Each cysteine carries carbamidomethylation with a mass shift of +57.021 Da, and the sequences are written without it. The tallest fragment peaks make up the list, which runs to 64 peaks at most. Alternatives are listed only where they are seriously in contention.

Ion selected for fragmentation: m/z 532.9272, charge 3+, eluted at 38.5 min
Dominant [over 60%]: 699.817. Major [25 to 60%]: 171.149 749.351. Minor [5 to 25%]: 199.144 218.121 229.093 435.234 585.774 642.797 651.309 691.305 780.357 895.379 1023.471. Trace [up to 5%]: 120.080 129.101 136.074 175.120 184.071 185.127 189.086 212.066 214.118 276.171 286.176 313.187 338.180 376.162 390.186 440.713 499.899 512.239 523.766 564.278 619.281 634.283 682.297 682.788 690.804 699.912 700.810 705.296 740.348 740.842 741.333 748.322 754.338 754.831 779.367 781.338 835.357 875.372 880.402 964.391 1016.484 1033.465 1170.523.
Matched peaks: 175.12 y1 | 338.18 y2 | 435.23 y3 | 218.12 y3++ | 564.28 y4 | 651.31 y5 | 780.36 y6 | 895.38 y7 | 1023.47 y8 | 512.24 y8++ | 585.77 y9++ | 642.80 y10++ | 699.82 y11++ | 749.35 y12++ | 199.14 b2 | 313.19 b3 | 634.28 y5-NH3 | 690.80 y11-H2O++ | 691.31 y11-NH3++ | 740.35 y12-H2O++ | 740.84 y12-NH3++ | 171.15 a2 | 214.12 internal VN | 229.09 internal NN | 276.17 internal FK | 376.16 internal NNF | 120.08 Imm-F | 136.07 Imm-Y
Proposed peptide: VVNNFKDESEPYR (0.99)
Molecular formula: C70H105N19O24
Explained intensity: 87%
Backbone bonds with an ion: 12 of 12
Source protein: U2 snRNP component prp10 (prp10, Q10178)
Residues: 754-766
Taxon: Schizosaccharomyces pombe
Order not fixed by the main ion series: none

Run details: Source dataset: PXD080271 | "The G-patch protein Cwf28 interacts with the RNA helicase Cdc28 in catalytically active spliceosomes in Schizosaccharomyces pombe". Organism of origin: Schizosaccharomyces pombe. Experimental condition: strain: h- cwf28-TAP::KanMX4; genotype: Cwf28 C-terminally TAP-tagged; material: tandem affinity purification eluate from cells; treatment: bait: Cwf28-TAP; medium: YE + 5S, 32 °C; extract: tandem affinity purification, tryptic digest. Enzyme used for proteolysis: trypsin. Fragmentation was carried out by HCD, with LTQ Orbitrap Elite as the instrument.